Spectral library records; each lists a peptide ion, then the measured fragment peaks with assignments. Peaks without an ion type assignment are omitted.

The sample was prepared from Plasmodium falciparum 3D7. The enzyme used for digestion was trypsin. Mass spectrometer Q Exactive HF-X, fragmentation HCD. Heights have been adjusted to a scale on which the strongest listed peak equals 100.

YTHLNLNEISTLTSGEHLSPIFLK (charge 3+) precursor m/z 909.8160
249.124[30%] <b4-H2O++>
260.198[31%] <y2>
357.178[20%] <int. LNE>
380.193[17%] <int. EHL>
384.168[34%] <b3-H2O>
402.178[100%] <b3>
407.268[26%] <y3>
487.265[23%] <a4>
515.262[45%] <b4>
617.405[48%] <y5>
629.304[17%] <b5>
704.434[39%] <y6>
742.390[38%] <b6>
821.779[22%] <y22+++>
985.482[48%] <b8>
1098.552[44%] <b9>
1140.624[37%] <y10>
1227.677[61%] <y11>
1328.721[79%] <y12>
1542.852[20%] <y14>
1629.869[41%] <y15>
How sure: 0.99

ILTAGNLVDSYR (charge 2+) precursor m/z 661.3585
136.076[33%] <imm(Y)>
199.181[100%] <a2>
215.140[21%] <int. LT>
227.176[64%] <b2>
310.213[14%] <b3-H2O>
328.224[10%] <b3>
381.251[5%] <b4-H2O>
425.214[31%] <y3>
540.240[24%] <y4>
595.814[4%] <y11-H2O++>
639.312[33%] <y5>
752.394[13%] <y6>
866.443[18%] <y7>
923.459[57%] <y8>
994.497[41%] <y9>
1077.523[7%] <y10-H2O>
1095.546[84%] <y10>
How sure: 0.99

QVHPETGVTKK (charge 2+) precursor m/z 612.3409
110.072[59%] <imm(H)>
129.103[69%] <y1-H2O>
130.087[14%] <y1-NH3>
147.113[30%] <y1>
200.140[22%] <a2>
210.124[29%] <b2-H2O>
230.150[20%] <int. TK>
275.209[12%] <y2>
347.183[35%] <b3-H2O>
348.167[33%] <b3-NH3>
365.194[50%] <b3>
376.257[11%] <y3>
430.251[7%] <y8++>
484.239[6%] <int. PETGV>
489.772[9%] <y9-H2O++>
498.778[26%] <y9++>
532.348[4%] <y5>
585.290[4%] <int. PETGVT>
603.339[40%] <precursor-H2O++>
603.835[64%] <precursor-NH3++>
633.395[9%] <y6>
762.433[4%] <y7>
831.406[9%] <b8-NH3>
841.479[7%] <y8-H2O>
848.435[7%] <b8>
859.490[100%] <y8>
932.454[5%] <b9-NH3>
978.548[6%] <y9-H2O>
996.549[21%] <y9>
1059.557[4%] <b10-H2O>
1060.544[5%] <b10-NH3>
How sure: 0.99